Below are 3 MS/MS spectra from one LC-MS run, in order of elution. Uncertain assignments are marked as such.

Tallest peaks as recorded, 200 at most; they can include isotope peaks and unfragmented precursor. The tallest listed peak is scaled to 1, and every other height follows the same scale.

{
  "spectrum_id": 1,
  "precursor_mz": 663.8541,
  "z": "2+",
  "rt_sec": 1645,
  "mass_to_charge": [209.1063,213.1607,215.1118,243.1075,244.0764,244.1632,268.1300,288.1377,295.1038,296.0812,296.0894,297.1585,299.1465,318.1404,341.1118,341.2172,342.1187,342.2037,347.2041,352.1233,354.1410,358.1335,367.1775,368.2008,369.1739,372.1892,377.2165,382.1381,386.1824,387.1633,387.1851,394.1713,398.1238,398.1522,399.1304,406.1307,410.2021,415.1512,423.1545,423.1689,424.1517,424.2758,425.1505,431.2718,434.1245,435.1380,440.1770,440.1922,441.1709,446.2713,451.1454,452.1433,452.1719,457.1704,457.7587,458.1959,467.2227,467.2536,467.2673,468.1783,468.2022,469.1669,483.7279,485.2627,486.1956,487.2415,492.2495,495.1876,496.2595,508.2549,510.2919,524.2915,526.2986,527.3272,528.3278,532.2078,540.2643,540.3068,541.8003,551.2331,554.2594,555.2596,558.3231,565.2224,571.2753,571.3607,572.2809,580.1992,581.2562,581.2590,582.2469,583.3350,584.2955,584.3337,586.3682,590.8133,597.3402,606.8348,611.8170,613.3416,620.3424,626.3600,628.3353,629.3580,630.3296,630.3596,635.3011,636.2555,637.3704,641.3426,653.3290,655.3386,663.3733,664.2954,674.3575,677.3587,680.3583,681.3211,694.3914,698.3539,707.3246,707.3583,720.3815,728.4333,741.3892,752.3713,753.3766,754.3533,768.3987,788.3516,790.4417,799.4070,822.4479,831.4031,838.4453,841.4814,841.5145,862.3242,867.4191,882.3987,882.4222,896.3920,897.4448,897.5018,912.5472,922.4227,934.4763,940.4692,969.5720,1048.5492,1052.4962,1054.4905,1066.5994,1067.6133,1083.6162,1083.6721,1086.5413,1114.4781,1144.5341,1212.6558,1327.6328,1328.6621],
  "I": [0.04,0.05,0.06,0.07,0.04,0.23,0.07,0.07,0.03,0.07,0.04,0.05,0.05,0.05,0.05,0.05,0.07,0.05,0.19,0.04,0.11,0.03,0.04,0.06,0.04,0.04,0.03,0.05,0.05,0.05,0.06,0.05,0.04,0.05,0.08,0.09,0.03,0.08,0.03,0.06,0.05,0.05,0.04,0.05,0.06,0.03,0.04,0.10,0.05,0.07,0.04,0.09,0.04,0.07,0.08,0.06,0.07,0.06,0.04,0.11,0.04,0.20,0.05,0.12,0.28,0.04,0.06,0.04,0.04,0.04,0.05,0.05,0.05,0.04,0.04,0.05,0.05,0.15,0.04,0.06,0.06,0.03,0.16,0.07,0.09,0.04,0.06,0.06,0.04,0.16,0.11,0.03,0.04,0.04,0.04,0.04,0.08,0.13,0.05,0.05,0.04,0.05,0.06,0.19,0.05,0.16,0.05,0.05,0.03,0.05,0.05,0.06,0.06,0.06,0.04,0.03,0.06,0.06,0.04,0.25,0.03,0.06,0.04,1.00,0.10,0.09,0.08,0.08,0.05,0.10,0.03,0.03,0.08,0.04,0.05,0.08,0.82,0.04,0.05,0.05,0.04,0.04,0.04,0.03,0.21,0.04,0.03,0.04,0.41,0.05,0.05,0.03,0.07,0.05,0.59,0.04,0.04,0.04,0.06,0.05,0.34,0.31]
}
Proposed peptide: no reliable match

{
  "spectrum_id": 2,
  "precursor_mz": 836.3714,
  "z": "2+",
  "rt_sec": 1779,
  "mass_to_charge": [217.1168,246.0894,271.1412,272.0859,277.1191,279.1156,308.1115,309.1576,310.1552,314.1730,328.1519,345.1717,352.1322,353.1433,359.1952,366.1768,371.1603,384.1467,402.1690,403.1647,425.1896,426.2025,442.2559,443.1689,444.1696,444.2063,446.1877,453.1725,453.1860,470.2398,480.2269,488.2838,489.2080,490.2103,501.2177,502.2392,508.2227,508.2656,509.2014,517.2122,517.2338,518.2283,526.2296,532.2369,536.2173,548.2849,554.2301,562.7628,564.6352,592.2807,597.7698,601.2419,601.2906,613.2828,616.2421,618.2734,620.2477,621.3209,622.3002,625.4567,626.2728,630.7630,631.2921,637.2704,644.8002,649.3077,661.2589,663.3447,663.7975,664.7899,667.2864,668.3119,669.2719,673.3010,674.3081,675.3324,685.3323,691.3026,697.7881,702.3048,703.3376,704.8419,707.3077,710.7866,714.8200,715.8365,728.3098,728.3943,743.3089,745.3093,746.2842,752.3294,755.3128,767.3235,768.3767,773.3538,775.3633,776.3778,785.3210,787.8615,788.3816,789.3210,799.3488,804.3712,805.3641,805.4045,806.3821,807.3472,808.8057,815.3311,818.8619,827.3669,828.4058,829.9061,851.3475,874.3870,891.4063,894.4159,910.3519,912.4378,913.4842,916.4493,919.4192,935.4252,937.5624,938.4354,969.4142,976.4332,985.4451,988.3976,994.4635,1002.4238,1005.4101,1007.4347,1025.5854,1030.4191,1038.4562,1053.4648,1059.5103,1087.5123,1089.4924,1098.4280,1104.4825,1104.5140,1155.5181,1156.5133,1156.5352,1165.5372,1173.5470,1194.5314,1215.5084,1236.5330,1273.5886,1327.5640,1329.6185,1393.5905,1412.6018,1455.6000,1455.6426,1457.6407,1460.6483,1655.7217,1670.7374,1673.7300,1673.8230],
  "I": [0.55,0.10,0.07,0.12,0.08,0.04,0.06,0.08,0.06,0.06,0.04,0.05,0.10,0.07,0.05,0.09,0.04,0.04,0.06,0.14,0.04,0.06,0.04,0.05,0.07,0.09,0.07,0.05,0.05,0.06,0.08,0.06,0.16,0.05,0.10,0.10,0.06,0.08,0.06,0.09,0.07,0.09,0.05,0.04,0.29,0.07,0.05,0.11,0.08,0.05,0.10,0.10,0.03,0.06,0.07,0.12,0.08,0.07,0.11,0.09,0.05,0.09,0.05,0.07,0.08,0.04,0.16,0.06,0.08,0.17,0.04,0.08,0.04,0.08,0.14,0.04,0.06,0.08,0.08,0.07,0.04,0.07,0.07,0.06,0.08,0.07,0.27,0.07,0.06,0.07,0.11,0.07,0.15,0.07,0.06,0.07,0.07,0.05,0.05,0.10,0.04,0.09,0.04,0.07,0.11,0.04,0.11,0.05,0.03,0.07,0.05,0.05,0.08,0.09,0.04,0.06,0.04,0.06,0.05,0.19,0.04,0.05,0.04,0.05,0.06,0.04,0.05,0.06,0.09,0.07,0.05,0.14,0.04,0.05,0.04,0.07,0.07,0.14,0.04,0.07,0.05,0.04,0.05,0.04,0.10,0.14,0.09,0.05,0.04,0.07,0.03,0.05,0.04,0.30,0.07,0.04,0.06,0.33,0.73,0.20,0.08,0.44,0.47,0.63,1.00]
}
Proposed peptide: unidentified

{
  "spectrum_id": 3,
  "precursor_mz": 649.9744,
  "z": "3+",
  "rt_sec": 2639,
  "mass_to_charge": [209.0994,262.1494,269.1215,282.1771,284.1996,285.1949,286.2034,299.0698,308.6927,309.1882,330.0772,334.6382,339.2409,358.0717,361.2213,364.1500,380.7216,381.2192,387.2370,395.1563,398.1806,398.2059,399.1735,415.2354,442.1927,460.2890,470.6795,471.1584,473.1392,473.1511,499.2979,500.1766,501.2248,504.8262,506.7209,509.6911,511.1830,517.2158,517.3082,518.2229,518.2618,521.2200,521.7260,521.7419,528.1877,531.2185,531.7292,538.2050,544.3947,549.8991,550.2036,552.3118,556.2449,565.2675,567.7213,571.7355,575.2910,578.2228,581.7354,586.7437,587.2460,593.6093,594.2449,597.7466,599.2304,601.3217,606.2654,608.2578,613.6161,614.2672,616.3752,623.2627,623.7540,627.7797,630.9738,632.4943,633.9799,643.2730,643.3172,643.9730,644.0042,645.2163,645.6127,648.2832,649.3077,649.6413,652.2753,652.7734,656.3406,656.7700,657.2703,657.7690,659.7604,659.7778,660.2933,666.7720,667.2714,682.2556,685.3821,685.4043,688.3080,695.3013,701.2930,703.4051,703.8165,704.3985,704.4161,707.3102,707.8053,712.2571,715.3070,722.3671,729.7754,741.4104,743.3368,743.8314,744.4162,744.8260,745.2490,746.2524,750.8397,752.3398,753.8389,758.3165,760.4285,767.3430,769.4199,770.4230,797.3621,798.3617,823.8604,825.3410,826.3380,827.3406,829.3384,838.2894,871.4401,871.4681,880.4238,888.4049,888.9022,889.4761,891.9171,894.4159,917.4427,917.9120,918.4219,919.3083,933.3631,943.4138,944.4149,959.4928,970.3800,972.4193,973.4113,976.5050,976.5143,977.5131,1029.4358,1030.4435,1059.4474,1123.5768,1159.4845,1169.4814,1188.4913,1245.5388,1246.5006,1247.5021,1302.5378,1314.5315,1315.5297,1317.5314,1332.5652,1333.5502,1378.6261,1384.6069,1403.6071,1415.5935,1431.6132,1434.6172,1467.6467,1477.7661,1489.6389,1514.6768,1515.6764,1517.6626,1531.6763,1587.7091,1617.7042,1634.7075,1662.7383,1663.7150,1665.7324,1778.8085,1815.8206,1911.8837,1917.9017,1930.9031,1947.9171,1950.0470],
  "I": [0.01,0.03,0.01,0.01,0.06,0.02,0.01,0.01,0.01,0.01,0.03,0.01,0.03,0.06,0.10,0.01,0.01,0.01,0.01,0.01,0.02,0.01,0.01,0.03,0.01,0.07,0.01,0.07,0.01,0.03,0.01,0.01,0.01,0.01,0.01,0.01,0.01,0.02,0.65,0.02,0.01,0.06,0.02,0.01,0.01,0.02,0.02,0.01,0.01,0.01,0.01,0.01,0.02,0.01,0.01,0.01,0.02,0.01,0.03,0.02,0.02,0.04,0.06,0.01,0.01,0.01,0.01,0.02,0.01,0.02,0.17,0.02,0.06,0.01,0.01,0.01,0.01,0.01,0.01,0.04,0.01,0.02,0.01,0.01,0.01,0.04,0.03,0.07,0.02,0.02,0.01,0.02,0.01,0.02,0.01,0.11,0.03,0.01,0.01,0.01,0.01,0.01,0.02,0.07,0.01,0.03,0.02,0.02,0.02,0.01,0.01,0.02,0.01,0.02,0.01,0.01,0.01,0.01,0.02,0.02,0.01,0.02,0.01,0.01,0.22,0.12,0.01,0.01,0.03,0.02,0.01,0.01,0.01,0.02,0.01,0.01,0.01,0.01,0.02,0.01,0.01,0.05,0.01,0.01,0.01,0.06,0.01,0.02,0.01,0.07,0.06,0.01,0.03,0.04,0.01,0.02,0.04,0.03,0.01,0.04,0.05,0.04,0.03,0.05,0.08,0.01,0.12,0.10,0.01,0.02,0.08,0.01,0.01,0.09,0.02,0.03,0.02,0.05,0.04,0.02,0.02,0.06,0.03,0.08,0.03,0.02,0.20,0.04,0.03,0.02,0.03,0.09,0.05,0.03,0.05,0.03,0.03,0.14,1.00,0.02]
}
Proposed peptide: unknown

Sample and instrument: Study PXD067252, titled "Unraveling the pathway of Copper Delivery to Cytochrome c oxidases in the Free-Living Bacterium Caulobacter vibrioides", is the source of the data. The analysed material came from Caulobacter vibrioides NA1000. Recorded for this sample: strain: NA1000; material: whole cells. The protease used was trypsin. Data were collected on timsTOF Pro.